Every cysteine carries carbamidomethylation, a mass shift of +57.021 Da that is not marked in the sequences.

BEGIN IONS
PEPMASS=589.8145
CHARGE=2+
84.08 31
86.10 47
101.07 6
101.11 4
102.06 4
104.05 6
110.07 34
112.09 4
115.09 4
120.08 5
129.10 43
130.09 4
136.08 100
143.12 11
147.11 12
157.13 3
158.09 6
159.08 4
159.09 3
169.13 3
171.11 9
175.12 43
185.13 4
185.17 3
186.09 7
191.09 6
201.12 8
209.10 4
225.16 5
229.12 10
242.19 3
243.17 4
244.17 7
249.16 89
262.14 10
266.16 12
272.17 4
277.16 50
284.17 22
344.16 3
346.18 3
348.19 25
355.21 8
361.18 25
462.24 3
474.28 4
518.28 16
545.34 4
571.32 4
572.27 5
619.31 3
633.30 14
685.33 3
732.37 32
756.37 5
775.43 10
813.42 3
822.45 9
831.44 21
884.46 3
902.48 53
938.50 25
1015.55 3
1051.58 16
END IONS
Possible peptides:
  YLAVVDYAHK (0.99)
Mods: none
Molecular formula: C56H83N13O15
Precursor mass error: +1.1 ppm
Bond coverage: 8 of 9
Species: Streptomyces rimosus
Neutral mass: 1177.614 Da
Residues the ladder does not order: Y1-L2
Peak labels:
  84.08 immonium K-NH3
  86.10 immonium L/I
  101.11 immonium K
  110.07 immonium H
  129.10 y1-H2O
  130.09 y1-NH3
  136.08 immonium Y
  143.12 int(AV-CO)
  147.11 y1
  157.13 int(LA-CO)
  171.11 int(AV)
  185.13 int(LA)
  209.10 int(AH)
  249.16 a2
  266.16 y2-H2O
  277.16 b2
  284.17 y2
  348.19 b3
  355.21 y3
  518.28 y4
  633.30 y5
  732.37 y6
  831.44 y7
  884.46 y8-H2O
  902.48 y8

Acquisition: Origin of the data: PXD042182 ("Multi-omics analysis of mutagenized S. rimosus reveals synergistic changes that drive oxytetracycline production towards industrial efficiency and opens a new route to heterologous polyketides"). Biological source: Streptomyces rimosus subsp. rimosus. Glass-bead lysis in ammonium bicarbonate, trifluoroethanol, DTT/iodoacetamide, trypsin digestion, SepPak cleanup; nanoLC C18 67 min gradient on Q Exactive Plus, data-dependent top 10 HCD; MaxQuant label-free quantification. Experimental condition: material: cells. Proteolytic enzyme: trypsin. Fragment m/z values are singly charged equivalents where a charge could be assigned, and as recorded otherwise.